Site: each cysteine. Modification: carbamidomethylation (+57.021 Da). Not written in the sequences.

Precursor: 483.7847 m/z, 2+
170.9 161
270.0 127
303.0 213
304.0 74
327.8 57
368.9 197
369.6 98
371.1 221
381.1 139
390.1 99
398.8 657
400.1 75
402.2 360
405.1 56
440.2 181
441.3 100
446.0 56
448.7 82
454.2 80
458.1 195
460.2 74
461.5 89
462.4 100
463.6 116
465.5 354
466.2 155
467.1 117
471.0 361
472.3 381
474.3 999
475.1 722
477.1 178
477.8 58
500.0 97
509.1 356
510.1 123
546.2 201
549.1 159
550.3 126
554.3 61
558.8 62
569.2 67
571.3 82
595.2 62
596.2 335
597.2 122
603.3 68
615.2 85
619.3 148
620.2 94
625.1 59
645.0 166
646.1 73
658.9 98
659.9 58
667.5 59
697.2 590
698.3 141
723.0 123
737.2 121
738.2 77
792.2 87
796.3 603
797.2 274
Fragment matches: 398.8 is y(8)(2+), 796.3 is y(8), 697.2 is y(7), 509.1 is y(5), 596.2 is y(6), 797.2 is y(8) 13C, 371.1 is b(4), 458.1 is b(5), 440.2 is b(5)-18, 170.9 is b(2), 698.3 is y(7) 13C, 270.0 is b(3), 510.1 is y(5) 13C, 597.2 is y(6) 13C
Ranking:
* AVVTSPPAPK 99%
PTMs: none
Calculated monoisotopic mass: 965.5546 Da
Share of listed intensity explained: 35%
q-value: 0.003
Order not shown by the fragments: A1-V2, P6-K10

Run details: The biological material was derived from Ceratopteris richardii. Experimental condition: run type: fraction series; material: frond extract; extract: native extract, size exclusion chromatography. The proteins underwent trypsin digestion. The mass spectrometer used for acquisition was Orbitrap Fusion. Fragment masses are of low resolution, good to about 0.5 m/z.